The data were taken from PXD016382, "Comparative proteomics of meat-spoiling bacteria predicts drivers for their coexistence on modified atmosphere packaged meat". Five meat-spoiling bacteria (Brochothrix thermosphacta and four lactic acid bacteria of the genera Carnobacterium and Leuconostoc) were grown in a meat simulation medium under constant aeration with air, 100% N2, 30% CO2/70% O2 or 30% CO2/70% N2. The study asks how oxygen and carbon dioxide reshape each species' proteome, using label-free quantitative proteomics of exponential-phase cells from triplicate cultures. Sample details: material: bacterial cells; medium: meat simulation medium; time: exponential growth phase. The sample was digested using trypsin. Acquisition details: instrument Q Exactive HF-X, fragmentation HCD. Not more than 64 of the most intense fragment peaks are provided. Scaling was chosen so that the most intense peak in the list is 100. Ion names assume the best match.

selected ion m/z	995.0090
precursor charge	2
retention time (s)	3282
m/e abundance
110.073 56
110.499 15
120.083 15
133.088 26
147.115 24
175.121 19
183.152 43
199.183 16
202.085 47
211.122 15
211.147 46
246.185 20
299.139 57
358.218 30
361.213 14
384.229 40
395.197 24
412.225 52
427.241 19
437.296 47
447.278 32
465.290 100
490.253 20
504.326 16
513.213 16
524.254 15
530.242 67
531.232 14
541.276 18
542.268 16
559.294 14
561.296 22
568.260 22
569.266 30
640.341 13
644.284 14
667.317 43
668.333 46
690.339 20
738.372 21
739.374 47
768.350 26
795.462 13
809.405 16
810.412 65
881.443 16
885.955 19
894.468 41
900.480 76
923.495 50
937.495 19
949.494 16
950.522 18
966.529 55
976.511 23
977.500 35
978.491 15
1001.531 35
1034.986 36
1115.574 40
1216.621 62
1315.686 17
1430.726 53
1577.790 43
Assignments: 900.480 -> y8 | 1216.621 -> y11 | 299.139 -> b3 | 1430.726 -> y13 | 412.225 -> b4 | 202.085 -> b2 | 1577.790 -> y14 | 894.468 -> y16^2+ | 1115.574 -> y10 | 384.229 -> a4 | 1001.531 -> y9 | 358.218 -> int(PLF) | 395.197 -> b4-17 | 147.115 -> y1 | 561.296 -> y5 | 490.253 -> y4 | 246.185 -> y2 | 690.339 -> y6 | 885.955 -> y16-17^2+ | 1315.686 -> y12 | 542.268 -> b5-17 | 120.083 -> Imm-F | 361.213 -> y3 | 559.294 -> b5
Top hit: SNPLFS[Formyl]VTNTPIEAEDVK
Chance of being right: 90%
PTMs: formylation on S6
Elemental formula: C87H137N21O32
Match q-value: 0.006
Neutral mass: 1988.003 Da
Residues whose order the peaks leave open: S1-N2, P11-I12